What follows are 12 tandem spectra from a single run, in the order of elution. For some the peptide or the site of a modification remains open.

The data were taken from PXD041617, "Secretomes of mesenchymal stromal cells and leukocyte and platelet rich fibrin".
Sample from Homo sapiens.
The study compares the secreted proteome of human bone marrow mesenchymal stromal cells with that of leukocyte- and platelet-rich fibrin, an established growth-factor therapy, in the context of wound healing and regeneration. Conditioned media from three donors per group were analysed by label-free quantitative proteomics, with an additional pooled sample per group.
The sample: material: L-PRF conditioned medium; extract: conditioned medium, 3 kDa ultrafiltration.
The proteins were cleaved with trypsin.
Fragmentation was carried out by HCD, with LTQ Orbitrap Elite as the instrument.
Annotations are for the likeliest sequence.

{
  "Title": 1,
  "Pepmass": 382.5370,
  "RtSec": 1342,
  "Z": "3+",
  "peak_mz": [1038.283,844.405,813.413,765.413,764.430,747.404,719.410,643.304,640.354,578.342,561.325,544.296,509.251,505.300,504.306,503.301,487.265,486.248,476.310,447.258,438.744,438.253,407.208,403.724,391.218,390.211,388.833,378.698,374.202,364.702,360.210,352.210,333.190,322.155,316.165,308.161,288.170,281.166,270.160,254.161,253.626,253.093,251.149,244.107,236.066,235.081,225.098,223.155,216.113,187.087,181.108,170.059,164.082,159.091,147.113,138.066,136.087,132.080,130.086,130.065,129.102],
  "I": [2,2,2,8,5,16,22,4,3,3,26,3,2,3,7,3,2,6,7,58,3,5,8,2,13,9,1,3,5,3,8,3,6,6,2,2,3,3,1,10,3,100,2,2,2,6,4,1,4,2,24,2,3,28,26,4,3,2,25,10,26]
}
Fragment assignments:
129.102: y1-H2O
130.086: y1-NH3
147.113: y1
159.091: W immonium
216.113: int(GW-CO)
223.155: int(HI-CO)
225.098: a2
235.081: b2-H2O
244.107: int(GW)
251.149: int(HI)
253.093: b2
253.626: b4^2
254.161: int(PR)
316.165: y2-NH3
322.155: b5^2
333.190: y2
378.698: b6^2
390.211: y3
391.218: int(PRH)
407.208: b7^2
438.744: y7-NH3^2
447.258: y7^2
503.301: y4
504.306: int(PRHI)
561.325: int(PRHIG)
640.354: y5
643.304: b5
747.404: int(PRHIGW)
813.413: b7
Suggested sequence: HDPRHIGWK [99%]
Mods: none
Intensity explained: 73%

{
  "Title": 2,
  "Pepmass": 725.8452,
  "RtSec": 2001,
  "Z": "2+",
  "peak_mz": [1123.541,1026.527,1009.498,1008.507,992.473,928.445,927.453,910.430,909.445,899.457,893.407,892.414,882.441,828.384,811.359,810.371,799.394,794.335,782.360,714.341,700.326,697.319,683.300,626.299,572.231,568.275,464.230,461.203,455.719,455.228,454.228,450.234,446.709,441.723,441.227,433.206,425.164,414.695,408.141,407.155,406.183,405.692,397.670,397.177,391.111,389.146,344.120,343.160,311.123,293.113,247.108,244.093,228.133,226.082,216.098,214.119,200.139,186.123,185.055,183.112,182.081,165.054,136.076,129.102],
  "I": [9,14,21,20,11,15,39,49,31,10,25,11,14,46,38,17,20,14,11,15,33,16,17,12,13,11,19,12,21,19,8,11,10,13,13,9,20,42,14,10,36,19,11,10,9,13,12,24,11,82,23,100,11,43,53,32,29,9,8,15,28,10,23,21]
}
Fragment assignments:
136.076: Y immonium
182.081: y1
186.123: int(NV-CO)
200.139: a2
214.119: int(NV)
216.098: int(NE-CO)
226.082: int(NE-H2O)
228.133: b2
244.093: int(NE)
293.113: y2-H2O
311.123: y2
343.160: int(ENV)
405.692: b7-H2O^2
406.183: b7-NH3^2
407.155: y3-H2O
408.141: y3-NH3
414.695: b7^2
425.164: y3
454.228: b4-NH3
455.228: b8-H2O^2
455.719: b8-NH3^2
464.230: b8^2
568.275: b5-NH3
626.299: b11-H2O^2
697.319: b6-NH3
714.341: b6
810.371: b7-H2O
811.359: b7-NH3
828.384: b7
899.457: a8
909.445: b8-H2O
910.430: b8-NH3
927.453: b8
1008.507: b9-H2O
1009.498: b9-NH3
1026.527: b9
1123.541: b10-NH3
Suggested sequence: QVKDNENVVNEY [99%]
Mods: none
Intensity explained: 72%

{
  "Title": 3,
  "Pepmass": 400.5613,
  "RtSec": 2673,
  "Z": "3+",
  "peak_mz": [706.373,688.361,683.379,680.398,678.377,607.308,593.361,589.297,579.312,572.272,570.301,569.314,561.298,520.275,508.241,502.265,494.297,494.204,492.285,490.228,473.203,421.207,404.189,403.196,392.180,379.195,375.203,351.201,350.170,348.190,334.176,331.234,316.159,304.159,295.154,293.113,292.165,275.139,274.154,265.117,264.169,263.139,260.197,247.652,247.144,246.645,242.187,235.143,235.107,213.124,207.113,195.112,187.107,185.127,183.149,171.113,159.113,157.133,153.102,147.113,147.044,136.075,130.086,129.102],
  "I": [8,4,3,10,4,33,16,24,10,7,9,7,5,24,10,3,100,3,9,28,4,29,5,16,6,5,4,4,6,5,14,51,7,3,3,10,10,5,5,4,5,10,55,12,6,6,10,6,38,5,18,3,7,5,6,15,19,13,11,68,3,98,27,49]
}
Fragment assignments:
129.102: y1-H2O
130.086: y1-NH3
136.075: Y immonium
147.113: y1
157.133: int(AL-CO)
159.113: int(VS-CO)
185.127: int(AL)
187.107: int(VS)
207.113: int(YA-CO)
235.107: int(YA)
235.143: int(VY-CO)
242.187: y2-H2O
247.652: y4^2
260.197: y2
263.139: int(VY)
264.169: a2
265.117: int(YE-CO)
274.154: b2-H2O
275.139: b2-NH3
292.165: b2
293.113: int(YE)
295.154: b5-H2O^2
304.159: b5^2
331.234: y3
334.176: int(VYA)
348.190: int(YAL)
350.170: int(SVY)
392.180: int(YEV)
403.196: b3-H2O
421.207: b3
492.285: a4
494.297: y4
502.265: b4-H2O
520.275: b4
579.312: a5
589.297: b5-H2O
593.361: y5
607.308: b5
678.377: a6
680.398: y6
688.361: b6-H2O
706.373: b6
Suggested sequence: KYEVSVYALK [99%]
Mods: none
Intensity explained: 85%

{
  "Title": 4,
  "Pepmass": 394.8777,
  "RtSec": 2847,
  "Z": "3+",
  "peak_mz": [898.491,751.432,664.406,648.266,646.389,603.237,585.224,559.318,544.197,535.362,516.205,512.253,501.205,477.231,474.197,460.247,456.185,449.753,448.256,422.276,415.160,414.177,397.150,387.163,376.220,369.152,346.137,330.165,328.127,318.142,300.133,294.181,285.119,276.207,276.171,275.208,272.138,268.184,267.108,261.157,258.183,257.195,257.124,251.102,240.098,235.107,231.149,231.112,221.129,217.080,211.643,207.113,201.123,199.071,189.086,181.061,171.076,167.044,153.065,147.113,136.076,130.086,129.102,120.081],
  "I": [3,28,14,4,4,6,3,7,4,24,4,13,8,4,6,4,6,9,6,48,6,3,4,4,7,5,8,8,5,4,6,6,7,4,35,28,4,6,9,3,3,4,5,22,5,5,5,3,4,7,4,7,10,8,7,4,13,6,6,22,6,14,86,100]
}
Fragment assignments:
120.081: F immonium
129.102: y1-H2O
130.086: y1-NH3
147.113: y1
153.065: int(S[Dehydrated]T-H2O)
167.044: b2-NH3
171.076: int(S[Dehydrated]T)
189.086: int(SE-CO)
199.071: int(SE-H2O)
207.113: int(FS-CO)
211.643: y3^2
217.080: int(SE)
235.107: int(FS)
257.124: a3
257.195: y2-H2O
258.183: y2-NH3
261.157: int(IF)
267.108: b3-H2O
268.184: y4^2
275.208: y2
276.171: int(FK)
285.119: b3
300.133: int(S[Dehydrated]TF-H2O)
318.142: int(S[Dehydrated]TF)
330.165: int(SEI)
376.220: y6^2
414.177: b4-H2O
415.160: b4-NH3
422.276: y3
449.753: y7^2
477.231: int(FSEI)
501.205: b5-H2O
535.362: y4
646.389: y5-H2O
648.266: b6
664.406: y5
751.432: y6
898.491: y7
Suggested sequence: NS[Dehydrated]TFSEIFKK [55%]; else NST[Dehydrated]FSEIFKK [30%]
The site of the modification is ambiguous.

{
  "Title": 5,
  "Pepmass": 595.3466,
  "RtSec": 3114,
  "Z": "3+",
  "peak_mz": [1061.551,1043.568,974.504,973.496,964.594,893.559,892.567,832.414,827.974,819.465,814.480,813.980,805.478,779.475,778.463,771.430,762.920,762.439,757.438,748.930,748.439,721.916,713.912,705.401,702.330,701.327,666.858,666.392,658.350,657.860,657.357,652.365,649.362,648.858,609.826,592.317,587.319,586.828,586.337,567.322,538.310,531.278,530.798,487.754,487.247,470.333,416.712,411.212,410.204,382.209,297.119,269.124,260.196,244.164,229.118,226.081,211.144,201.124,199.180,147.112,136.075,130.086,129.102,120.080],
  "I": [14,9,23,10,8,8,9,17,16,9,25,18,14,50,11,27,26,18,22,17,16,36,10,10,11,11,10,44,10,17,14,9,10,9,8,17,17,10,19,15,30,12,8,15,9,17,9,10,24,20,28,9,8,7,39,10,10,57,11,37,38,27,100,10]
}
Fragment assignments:
129.102: y1-H2O
130.086: y1-NH3
147.112: y1
201.124: a2
229.118: b2
260.196: y2
470.333: y4
657.860: b11^2
721.916: y12^2
762.920: b13^2
778.463: y13^2
814.480: y7-NH3
819.465: b14^2
Suggested sequence: DLLPSRDRQ[Ammonia-loss]HLPLIK [30%]

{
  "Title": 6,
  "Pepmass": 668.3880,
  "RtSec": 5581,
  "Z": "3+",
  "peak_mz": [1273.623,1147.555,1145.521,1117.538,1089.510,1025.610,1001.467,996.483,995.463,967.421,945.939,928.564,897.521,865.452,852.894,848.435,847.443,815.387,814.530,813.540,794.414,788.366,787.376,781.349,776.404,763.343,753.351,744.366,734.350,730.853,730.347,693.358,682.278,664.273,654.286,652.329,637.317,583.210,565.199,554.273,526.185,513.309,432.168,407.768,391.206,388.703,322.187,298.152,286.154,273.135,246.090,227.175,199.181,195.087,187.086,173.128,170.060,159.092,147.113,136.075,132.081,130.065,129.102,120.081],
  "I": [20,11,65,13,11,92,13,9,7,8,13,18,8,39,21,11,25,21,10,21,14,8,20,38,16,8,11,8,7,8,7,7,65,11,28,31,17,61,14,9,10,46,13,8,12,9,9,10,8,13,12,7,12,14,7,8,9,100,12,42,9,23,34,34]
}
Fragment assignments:
129.102: y1-H2O
147.113: y1
322.187: b3
388.703: b8-H2O^2
391.206: b4-H2O
513.309: y10^2
776.404: b8-H2O
794.414: b8
847.443: b9-H2O
865.452: b9
928.564: y9
1025.610: y10
Suggested sequence: ALHSNGLTALPDGLLRGLGK [90%]
Mods: none
Intensity explained: 25%

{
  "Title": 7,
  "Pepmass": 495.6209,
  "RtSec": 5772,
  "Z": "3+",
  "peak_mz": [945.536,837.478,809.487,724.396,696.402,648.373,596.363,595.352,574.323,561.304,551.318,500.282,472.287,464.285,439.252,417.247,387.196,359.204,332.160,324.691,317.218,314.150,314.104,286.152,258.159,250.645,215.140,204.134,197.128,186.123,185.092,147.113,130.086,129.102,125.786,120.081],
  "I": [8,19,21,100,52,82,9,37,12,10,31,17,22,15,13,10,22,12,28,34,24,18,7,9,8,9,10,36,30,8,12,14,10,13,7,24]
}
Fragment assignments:
120.081: F immonium
129.102: y1-H2O
130.086: y1-NH3
147.113: y1
185.092: int(PS)
186.123: y2-H2O
197.128: a2
204.134: y2
215.140: int(LT)
286.152: int(RE)
314.150: int(PSF-H2O)
317.218: y3
324.691: y6^2
332.160: int(PSF)
387.196: int(TRE)
439.252: b4
464.285: y4
500.282: int(LTRE)
551.318: y5
574.323: y10^2
595.352: b5
648.373: y6
696.402: a6
724.396: b6
809.487: a7
837.478: b7
Suggested sequence: [Glu->pyro-Glu]-ELLTRELPSFLGK [75%]

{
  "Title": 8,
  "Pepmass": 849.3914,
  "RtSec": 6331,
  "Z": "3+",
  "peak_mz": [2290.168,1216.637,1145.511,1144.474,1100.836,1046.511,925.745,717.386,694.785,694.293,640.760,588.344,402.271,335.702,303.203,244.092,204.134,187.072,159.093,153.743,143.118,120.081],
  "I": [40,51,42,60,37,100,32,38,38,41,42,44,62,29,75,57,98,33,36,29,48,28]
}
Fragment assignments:
120.081: F immonium
159.093: W immonium
187.072: int(GE)
204.134: y2
244.092: int(GEG)
303.203: y3
402.271: y4
588.344: y5
694.293: b15^2
717.386: y6
1046.511: y9
1144.474: b12
1216.637: y11
Suggested sequence: NGPFGHGYGEGAGEGIDDVEWVVGK [90%]
Mods: none
Intensity explained: 68%

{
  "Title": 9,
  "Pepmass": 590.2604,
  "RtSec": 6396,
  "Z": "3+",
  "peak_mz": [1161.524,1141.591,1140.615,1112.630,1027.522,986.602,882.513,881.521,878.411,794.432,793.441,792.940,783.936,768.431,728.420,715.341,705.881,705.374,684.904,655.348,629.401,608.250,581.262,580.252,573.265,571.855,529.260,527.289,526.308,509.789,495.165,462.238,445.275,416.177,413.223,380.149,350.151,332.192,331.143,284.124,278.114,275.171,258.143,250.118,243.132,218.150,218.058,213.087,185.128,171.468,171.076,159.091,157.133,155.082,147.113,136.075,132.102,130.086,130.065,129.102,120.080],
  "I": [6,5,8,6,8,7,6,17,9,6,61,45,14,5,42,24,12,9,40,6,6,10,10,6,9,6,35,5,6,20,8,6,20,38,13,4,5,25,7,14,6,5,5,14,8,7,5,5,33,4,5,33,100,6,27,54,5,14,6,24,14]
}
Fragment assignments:
129.102: y1-H2O
130.086: y1-NH3
136.075: Y immonium
147.113: y1
159.091: W immonium
171.076: y3-H2O^2
250.118: a2
278.114: b2
284.124: int(PGE)
331.143: int(C[Carbamidomethyl]GL)
416.177: y4
495.165: b4
529.260: y5
580.252: a5
581.262: y10^2
608.250: b5
715.341: y6
878.411: y7
1161.524: y10
Suggested sequence: NYC[Carbamidomethyl]GLPGEYWLGN[Ammonia-loss]DK [70%]

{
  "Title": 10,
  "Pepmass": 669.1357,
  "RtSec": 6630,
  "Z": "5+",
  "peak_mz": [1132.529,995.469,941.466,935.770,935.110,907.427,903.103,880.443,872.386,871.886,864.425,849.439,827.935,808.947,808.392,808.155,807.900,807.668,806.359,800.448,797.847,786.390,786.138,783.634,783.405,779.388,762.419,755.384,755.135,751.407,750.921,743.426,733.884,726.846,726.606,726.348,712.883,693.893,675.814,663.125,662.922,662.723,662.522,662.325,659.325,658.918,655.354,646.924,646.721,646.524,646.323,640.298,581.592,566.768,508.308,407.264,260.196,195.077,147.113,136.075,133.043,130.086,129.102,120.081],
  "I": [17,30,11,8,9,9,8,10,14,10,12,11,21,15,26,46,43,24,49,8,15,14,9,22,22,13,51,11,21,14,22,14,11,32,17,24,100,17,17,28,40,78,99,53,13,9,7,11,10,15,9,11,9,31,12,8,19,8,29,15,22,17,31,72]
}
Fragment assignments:
120.081: F immonium
129.102: y1-H2O
130.086: y1-NH3
133.043: C(cam) immonium
147.113: y1
195.077: b2-NH3
260.196: y2
407.264: y3
508.308: y4
566.768: y9^2
581.592: y14^3
640.298: y10^2
646.323: y27^5
646.524: y27^5 isotope
646.721: y27^5 2nd isotope
646.924: y27^5 3rd isotope
675.814: y11^2
726.348: y12^2
726.846: y12^2 isotope
750.921: b13^2
797.847: y13-NH3^2
800.448: b14^2
806.359: y13^2
871.886: y14^2
872.386: y14^2 isotope
880.443: y7
995.469: y8
1132.529: y9
Suggested sequence: NPNLPRLVRPEVDVMC[Carbamidomethyl]TAFHDNEETFLK [90%]
Mods: carbamidomethylation on C16
Intensity explained: 38%

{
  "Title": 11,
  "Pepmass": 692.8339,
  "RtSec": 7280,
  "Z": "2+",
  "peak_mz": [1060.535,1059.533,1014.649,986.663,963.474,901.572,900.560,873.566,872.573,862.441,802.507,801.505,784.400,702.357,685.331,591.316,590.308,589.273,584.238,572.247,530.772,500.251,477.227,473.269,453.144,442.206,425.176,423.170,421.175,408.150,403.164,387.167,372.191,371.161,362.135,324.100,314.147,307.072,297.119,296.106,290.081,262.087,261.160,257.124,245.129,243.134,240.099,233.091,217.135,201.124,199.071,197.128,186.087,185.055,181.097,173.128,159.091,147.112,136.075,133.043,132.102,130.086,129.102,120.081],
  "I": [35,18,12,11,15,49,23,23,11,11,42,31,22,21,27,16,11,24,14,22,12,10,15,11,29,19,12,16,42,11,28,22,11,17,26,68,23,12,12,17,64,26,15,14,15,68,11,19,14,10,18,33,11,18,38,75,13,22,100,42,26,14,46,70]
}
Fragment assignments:
120.081: F immonium
132.102: y1
133.043: C(cam) immonium
136.075: Y immonium
186.087: b2
243.134: y2-H2O
297.119: b3-NH3
314.147: b3
403.164: y3-H2O
421.175: y3
423.170: int(VYC[Carbamidomethyl])
425.176: b4-NH3
442.206: b4
453.144: int(YC[Carbamidomethyl]E)
572.247: b5-NH3
584.238: y4
589.273: b5
685.331: b6-NH3
702.357: b6
784.400: b7-NH3
Suggested sequence: ANQQFLVYC[Carbamidomethyl]EI [99%]
Mods: carbamidomethylation on C9
Intensity explained: 38%

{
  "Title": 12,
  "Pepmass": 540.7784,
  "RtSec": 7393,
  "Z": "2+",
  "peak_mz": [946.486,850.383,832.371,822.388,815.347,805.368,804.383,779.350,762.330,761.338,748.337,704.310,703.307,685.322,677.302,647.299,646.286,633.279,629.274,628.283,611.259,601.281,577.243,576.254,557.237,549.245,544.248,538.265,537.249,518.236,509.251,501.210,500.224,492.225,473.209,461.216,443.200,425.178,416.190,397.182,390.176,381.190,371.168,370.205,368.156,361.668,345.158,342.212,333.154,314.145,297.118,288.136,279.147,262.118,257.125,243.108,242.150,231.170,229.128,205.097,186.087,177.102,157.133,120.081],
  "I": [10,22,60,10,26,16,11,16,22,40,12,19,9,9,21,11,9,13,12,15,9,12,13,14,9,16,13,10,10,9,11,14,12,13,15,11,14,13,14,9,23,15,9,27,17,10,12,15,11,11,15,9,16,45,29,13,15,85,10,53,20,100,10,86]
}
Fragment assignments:
120.081: F immonium
177.102: a2
186.087: int(GQ)
205.097: b2
231.170: y2
242.150: int(GAL)
243.108: int(GQG)
257.125: int(QGA)
262.118: b3
314.145: int(GQGA)
333.154: int(FGQ)
390.176: int(GFGQ)
576.254: b6-H2O
577.243: b6-NH3
633.279: b7-H2O
704.310: b8-H2O
761.338: b9-H2O
779.350: b9
822.388: a10
832.371: b10-H2O
850.383: b10
Suggested sequence: GFGFGQGAGALV [60%]